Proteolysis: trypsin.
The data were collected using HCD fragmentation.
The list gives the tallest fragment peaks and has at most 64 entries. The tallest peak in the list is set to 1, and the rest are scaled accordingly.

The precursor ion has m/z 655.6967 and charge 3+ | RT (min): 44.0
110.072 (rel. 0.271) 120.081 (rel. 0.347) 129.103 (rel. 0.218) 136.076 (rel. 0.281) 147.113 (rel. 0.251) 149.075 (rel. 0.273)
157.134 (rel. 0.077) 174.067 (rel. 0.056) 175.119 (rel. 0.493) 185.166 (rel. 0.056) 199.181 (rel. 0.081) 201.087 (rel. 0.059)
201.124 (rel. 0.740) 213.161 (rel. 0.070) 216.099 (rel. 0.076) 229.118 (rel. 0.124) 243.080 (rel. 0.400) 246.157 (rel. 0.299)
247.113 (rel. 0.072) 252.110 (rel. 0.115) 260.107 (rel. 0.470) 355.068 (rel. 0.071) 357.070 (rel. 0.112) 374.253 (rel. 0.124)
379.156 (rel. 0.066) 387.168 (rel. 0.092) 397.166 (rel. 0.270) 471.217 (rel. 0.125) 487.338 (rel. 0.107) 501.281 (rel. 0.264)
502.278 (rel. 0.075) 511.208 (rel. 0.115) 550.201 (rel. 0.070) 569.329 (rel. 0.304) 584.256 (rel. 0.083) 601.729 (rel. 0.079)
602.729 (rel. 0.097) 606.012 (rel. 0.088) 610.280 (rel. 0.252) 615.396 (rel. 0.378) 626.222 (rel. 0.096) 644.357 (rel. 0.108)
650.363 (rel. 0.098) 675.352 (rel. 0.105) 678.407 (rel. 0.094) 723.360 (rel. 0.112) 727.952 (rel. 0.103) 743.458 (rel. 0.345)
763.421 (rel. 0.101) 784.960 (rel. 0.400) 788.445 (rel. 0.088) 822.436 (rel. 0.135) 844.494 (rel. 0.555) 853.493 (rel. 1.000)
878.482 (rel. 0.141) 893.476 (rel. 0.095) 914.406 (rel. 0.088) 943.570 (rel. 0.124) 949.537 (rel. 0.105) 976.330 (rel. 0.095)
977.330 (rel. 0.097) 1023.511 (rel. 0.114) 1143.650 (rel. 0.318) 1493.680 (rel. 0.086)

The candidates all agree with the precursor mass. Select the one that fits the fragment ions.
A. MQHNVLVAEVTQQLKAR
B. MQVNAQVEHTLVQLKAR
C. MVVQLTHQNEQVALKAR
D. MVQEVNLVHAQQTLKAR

A, sequence MQHNVLVAEVTQQLKAR. The b and y ions that match come to 20 for A, 7 for B, 4 for C and 5 for D.

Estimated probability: 99%
Interpreted peaks: 853.493 is y15 2+; 201.124 is int VT; 844.494 is y7; 175.119 is y1; 260.107 is b2; 784.960 is y14 2+; 243.080 is b2-NH3; 615.396 is y5; 743.458 is y6; 1143.650 is y10; 569.329 is y15 3+; 246.157 is y2; 110.072 is immonium H; 397.166 is b3; 610.280 is b5; 822.436 is b7; 229.118 is int EV; 943.570 is y8; 374.253 is y3; 511.208 is b4; 252.110 is int HN; 723.360 is b6; 487.338 is y4; 727.952 is y13 2+; 893.476 is b8; 678.407 is y12 2+; 213.161 is int VL; 379.156 is b3-H2O; 201.087 is int AE; 185.166 is int VL-CO